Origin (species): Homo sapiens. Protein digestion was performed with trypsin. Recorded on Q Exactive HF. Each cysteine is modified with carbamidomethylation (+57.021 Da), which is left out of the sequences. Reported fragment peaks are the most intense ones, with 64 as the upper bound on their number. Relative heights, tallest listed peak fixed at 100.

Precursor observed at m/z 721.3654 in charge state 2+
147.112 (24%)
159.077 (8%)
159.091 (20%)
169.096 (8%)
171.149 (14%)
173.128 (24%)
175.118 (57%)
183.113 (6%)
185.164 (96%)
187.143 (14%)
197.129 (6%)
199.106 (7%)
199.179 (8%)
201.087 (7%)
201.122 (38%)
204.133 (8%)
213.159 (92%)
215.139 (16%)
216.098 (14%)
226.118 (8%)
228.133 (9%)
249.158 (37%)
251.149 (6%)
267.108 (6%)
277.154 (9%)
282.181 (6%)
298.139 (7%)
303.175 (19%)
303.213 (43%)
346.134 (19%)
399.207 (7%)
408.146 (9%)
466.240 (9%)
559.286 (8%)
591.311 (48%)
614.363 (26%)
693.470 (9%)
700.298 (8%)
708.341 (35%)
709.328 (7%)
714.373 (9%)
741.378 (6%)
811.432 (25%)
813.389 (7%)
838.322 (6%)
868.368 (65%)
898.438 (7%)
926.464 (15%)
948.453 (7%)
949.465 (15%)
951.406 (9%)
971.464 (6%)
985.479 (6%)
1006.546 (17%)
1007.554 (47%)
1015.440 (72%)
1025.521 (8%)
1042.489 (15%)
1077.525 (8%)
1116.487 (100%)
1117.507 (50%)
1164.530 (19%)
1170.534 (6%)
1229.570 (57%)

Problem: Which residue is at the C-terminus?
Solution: Arginine, written R.

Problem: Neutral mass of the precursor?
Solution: Evaluating 2 × (m/z − 1.00728) gives 1440.716 Da.

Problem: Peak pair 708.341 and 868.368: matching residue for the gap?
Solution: The distance between the peaks is 160.027, which fits the residue mass of cysteine (C) with carbamidomethylation, 160.031.

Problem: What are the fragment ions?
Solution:
y1: 175.118
y3: 303.175
y4: 466.240
y6: 708.341
y7: 868.368
y8: 1015.440
y9: 1116.487
y10: 1229.570
b2: 213.159
a2: 185.164
internal LT-CO: 187.143
internal LT-H2O: 197.129
internal LT: 215.139

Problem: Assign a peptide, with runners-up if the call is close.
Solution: {"VLLTFCNQYGAR": "99%"}